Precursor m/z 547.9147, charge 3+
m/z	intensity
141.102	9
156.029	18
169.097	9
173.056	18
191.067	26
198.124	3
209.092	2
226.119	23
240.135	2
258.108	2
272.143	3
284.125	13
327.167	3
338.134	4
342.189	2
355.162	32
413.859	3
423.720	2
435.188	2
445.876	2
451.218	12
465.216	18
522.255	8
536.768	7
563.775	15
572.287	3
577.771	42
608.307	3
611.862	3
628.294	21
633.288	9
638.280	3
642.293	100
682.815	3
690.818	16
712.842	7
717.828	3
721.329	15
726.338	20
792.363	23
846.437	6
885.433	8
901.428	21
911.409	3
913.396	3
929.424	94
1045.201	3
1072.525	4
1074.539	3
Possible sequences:
1) ANRYSEAHPQEPADG: 99%
PTMs: none
Theoretical neutral mass: 1640.7179 Da
Mass error: +2.7 ppm
Explained intensity: 77%
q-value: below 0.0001
Source protein: Sulfhydryl oxidase 1 (Qsox1, Q8BND5)
Residues: 421-435
Precursor neutral mass: 1640.722 Da
Marked peaks: b11++ 642.29 | b8 929.42 | b10++ 577.77 | int. PQE 355.16 | y2 191.07 | b7 792.36 | int. PQ 226.12 | a8 901.43 | b13++ 726.34 | b8++ 465.22 | y2-H2O 173.06 | b12++ 690.82 | b6 721.33 | int. PAD 284.13 | b11-H2O++ 633.29 | int. PA 169.10 | int. PA-CO 141.10 | b8-H2O 911.41 | int. PQEPAD 638.28 | int. PQ-CO 198.12 | b13-NH3++ 717.83 | b3 342.19 | int. QE 258.11

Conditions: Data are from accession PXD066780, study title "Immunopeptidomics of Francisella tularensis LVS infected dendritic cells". Take into account that no protease digestion was applied to these peptides. Source instrument: Q Exactive.